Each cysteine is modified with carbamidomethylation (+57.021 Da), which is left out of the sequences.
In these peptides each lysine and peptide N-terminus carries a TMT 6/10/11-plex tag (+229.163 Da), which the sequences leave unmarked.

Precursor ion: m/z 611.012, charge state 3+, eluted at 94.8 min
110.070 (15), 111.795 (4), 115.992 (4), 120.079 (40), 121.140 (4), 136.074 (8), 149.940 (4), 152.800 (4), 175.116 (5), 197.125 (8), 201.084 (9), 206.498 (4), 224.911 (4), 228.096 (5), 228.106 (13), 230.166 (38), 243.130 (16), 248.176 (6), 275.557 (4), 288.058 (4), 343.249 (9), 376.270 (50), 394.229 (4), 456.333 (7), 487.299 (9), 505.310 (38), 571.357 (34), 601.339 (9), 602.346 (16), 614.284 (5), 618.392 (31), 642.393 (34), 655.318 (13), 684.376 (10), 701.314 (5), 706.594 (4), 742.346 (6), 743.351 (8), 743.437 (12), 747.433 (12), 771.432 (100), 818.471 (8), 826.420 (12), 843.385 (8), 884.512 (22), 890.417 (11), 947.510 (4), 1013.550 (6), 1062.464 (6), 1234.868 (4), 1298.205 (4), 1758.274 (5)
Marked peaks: 376.270 = y1; 505.310 = y2; 618.392 = y3; 747.433 = y4; 818.471 = y5; 947.510 = y6; 343.249 = b1; 456.333 = b2; 571.357 = b3; 642.393 = b4; 771.432 = b5; 884.512 = b6; 1013.550 = b7; 487.299 = y2-H2O; 743.437 = a5; 201.084 = internal AE; 243.130 = internal EL; 230.166 = intact tag
Candidate sequences:
1. ILDAELEAELEK: near certain
Explained intensity: 63%
Bonds covered: 11 of 11
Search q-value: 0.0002
Observed mass: 1830.014 Da

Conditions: Derived from Mus musculus. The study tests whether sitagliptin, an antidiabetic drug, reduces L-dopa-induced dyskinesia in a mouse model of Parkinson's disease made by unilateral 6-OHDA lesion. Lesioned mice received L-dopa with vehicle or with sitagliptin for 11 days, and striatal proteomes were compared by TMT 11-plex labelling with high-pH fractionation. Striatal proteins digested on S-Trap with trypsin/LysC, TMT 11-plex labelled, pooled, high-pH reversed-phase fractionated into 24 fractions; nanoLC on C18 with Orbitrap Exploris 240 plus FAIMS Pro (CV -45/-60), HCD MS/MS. Recorded for this sample: run type: fraction series; material: striatum; mixed conditions: vehicle + L-dopa and sitagliptin + L-dopa; fraction: fraction 07. The peptides result from digestion with trypsin. Measured on Orbitrap Exploris 240 (HCD).